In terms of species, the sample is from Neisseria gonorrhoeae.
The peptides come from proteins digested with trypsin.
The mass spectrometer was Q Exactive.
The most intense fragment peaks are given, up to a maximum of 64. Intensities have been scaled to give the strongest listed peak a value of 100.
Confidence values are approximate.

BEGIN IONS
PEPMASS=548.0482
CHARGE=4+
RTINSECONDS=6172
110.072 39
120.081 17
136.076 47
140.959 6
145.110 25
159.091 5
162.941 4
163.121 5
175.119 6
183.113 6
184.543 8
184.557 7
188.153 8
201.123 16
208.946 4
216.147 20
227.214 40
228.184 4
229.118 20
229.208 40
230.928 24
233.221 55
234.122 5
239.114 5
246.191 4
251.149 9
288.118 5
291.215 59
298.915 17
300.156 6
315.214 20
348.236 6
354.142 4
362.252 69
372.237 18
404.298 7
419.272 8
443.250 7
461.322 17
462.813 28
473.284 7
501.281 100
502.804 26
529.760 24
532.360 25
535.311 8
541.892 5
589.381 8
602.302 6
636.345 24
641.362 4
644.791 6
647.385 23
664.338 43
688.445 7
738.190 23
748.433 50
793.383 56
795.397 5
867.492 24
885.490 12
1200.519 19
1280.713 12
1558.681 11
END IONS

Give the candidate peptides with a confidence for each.
(+144.10)-AVGEYEVEVALHTDAVAK(+144.10) [99%]

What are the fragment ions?
ion	m/z
y1	291.215
y2	362.252
y3	461.322
y4	532.360
y5	647.385
y6	748.433
y7	885.490
y7++	443.250
y9++	535.311
b1	216.147
b2	315.214
b3	372.237
b4	501.281
b5	664.338
b6	793.383
y7-H2O	867.492
a1	188.153
a4	473.284
a5	636.345
internal EV-CO	201.123
internal EV	229.118
internal HT	239.114
internal LH	251.149
internal TDA	288.118
internal EVA	300.156
internal HTD	354.142
immonium H	110.072
immonium Y	136.076
intact tag	145.110